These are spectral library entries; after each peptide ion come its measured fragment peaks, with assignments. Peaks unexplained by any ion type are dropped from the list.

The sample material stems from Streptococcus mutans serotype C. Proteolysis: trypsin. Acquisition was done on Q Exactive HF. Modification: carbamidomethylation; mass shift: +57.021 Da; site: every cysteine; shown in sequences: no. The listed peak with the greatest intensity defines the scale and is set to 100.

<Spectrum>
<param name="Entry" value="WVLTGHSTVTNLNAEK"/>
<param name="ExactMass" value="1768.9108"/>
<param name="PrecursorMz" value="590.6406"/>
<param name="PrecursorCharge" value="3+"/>
<mz>129.102 130.087 147.112 159.092 167.093 185.165 195.088 213.159 225.098 228.135 258.161 276.155 286.155 296.136 347.193 381.225 409.220 461.234 574.321 598.306 607.308 635.824 677.345 686.347 688.361 742.880 743.388 789.407 792.419 888.477 989.520 1076.551</mz>
<height>24 13 23 75 7 6 13 4 5 4 100 8 18 6 17 12 7 20 5 13 7 4 6 5 15 15 18 35 5 20 25 44</height>
<assignment>"y(1)-H2O" "y(1)-NH3" "y(1)" "imm(W)" "int. GH-CO" "int. VL-CO" "int. GH" "int. VL" "int. HS" "int. NL" "a(2)" "y(2)" "b(2)" "int. TGH" "y(3)" "b(3)-H2O" "int. LTGH" "y(4)" "y(5)" "y(11)-H2O^2+" "y(11)^2+" "y(12)^2+" "y(13)-H2O^2+" "y(13)^2+" "y(6)" "y(14)^2+" "y(14)^2+ isotope" "y(7)" "y(15)^2+" "y(8)" "y(9)" "y(10)"</assignment>
</Spectrum>
Estimated confidence: probable, 90%

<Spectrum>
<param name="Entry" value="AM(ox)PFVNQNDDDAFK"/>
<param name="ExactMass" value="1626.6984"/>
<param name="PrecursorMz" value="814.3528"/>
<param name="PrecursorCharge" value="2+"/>
<mz>120.081 129.103 147.112 219.080 294.182 344.197 480.242 595.270 705.321 824.344 935.369 1066.446 1165.514 1312.575 1409.617</mz>
<height>16 15 16 70 18 46 18 13 50 23 15 100 69 15 86</height>
<assignment>"imm(F)" "y(1)-H2O" "y(1)" "b(2)" "y(2)" "int. PFV" "y(4)" "y(5)" "y(12)^2+" "y(7)" "y(8)-NH3" "y(9)" "y(10)" "y(11)" "y(12)"</assignment>
</Spectrum>
Estimated confidence: secure, 99%

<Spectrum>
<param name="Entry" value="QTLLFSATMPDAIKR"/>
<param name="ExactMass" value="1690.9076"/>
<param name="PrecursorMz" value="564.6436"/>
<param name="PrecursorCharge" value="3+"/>
<mz>120.081 157.133 159.077 175.118 185.128 187.144 199.181 212.103 213.088 215.140 227.175 230.116 233.165 242.113 260.124 261.158 284.125 286.187 303.213 325.186 326.173 350.211 416.298 438.269 439.258 487.334 585.338 602.362 672.368 682.389 699.413 743.403 830.455 844.446 931.490 1002.531 1089.560</mz>
<height>24 3 4 16 3 3 4 8 7 3 3 8 4 4 7 2 2 2 2 4 3 16 3 6 2 28 8 16 4 3 100 3 14 4 15 3 8</height>
<assignment>"imm(F)" "int. AI-CO" "int. SA" "y(1)" "int. AI" "int. TL-CO" "int. LL-CO" "b(2)-H2O" "b(2)-NH3" "int. TL" "int. LL" "b(2)" "int. LF-CO" "int. SAT-H2O" "int. SAT" "int. LF" "int. PDA" "y(2)-NH3" "y(2)" "b(3)-H2O" "b(3)-NH3" "y(6)^2+" "y(3)" "b(4)-H2O" "b(4)-NH3" "y(4)" "b(5)-H2O" "y(5)" "b(6)-H2O" "y(6)-NH3" "y(6)" "b(7)-H2O" "y(7)" "b(8)-H2O" "y(8)" "y(9)" "y(10)"</assignment>
</Spectrum>
Estimated confidence: secure, 99%